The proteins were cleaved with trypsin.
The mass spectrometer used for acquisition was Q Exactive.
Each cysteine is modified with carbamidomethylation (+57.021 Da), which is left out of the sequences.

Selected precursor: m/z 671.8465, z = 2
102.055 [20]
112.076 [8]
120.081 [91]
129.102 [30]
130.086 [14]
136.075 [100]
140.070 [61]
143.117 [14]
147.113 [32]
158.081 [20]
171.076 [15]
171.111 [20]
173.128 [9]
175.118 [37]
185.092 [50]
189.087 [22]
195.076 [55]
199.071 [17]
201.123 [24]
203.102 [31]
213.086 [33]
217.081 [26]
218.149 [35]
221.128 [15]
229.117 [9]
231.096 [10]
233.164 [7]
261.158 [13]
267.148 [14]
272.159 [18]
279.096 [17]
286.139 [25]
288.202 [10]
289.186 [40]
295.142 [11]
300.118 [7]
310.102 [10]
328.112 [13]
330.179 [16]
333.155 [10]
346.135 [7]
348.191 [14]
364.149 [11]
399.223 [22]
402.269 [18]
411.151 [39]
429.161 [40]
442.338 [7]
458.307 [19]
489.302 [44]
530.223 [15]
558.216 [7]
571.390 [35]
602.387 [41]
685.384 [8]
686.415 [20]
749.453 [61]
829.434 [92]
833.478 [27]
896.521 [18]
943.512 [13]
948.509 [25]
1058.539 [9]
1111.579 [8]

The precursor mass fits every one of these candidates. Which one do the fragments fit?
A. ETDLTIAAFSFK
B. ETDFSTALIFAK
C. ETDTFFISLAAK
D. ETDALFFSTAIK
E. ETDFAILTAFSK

It is C, ETDTFFISLAAK.

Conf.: 99%
Interpreted peaks: {"immonium F": 120.08, "y7": 749.45, "y5": 489.30, "y6": 602.39, "b4-H2O": 429.16, "y3": 289.19, "y2": 218.15, "b2-H2O": 213.09, "y1": 147.11, "a2": 203.10, "y1-H2O": 129.10, "y2-NH3": 201.12, "a1": 102.06, "y8": 896.52, "y4": 402.27, "y3-NH3": 272.16, "internal FIS-H2O": 330.18, "y1-NH3": 130.09, "internal FIS": 348.19, "b3-H2O": 328.11, "internal DTF": 364.15, "b2": 231.10}